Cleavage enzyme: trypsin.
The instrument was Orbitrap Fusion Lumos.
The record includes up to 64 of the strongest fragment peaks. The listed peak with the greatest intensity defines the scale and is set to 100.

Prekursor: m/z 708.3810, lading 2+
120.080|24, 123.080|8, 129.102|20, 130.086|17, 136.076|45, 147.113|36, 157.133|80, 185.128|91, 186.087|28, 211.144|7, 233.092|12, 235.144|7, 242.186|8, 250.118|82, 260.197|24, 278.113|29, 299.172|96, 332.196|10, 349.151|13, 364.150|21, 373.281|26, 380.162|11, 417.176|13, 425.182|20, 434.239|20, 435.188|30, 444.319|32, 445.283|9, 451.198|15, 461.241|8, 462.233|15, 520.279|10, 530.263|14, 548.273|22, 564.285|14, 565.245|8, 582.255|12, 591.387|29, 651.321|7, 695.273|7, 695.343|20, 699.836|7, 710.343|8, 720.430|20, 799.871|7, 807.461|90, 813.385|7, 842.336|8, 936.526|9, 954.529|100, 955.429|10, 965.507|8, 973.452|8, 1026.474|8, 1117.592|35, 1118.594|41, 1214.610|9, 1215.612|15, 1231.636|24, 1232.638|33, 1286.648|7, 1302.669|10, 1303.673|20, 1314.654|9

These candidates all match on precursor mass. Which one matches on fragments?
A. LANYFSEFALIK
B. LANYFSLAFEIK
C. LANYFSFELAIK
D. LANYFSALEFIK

Final answer: A, LANYFSEFALIK.

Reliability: high, 99%
Marked peaks:
Imm-F	120.080
y1-H2O	129.102
y1-NH3	130.086
Imm-Y	136.076
y1	147.113
a2	157.133
b2	185.128
internal-AN	186.087
y2-H2O	242.186
internal-NY-CO	250.118
y2	260.197
internal-NY	278.113
b3	299.172
internal-FAL	332.196
internal-ANY	349.151
internal-FSE	364.150
y3	373.281
internal-NYF	425.182
a4	434.239
internal-SEFA	435.188
y4	444.319
internal-FALI	445.283
internal-EFAL	461.241
b4	462.233
y5	591.387
y6	720.430
y7	807.461
y8-H2O	936.526
y8	954.529
y9	1117.592
y9 iso1	1118.594
y10-NH3	1214.610
y10	1231.636
y10 iso1	1232.638
y11	1302.669